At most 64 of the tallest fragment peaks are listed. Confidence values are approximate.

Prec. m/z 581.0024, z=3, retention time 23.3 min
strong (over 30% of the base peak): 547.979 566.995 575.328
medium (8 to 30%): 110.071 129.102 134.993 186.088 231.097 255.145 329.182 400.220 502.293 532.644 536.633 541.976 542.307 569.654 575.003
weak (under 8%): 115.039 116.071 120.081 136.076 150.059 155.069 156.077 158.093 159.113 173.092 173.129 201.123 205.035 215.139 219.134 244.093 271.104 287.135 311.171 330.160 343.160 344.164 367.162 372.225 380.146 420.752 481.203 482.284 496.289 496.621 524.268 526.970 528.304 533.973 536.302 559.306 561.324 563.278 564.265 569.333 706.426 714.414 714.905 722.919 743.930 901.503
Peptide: (ac)-MRRVVRQSKFRHV
Certainty: 90%
PTMs: acetylation on the N-terminus; Formula: C75H129N29O17S; Error: +0.7 ppm; Intensity explained: 31%; Backbone bonds with an ion: 4 of 12; Protein: Coronin-1C (CORO1C, Q9ULV4); Protein positions: 1-13; Precursor neutral mass: 1739.985 Da
Peak annotations: 575.33 -> precursor-NH3^3+ | 110.07 -> H immonium | 575.00 -> precursor-H2O^3+ | 255.15 -> y2 | 743.93 -> b11^2+ | 120.08 -> F immonium | 706.43 -> y11^2+ | 901.50 -> y7 | 528.30 -> b8^2+ | 569.33 -> int(KFRH) | 420.75 -> b6^2+ | 330.16 -> b2

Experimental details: Organisms in this study: Escherichia coli and Homo sapiens. Experimental condition: strain: A549; material: cells. Digestion protocol: none (no protease). Fragmentation was carried out by HCD, with Orbitrap Exploris 480 as the instrument.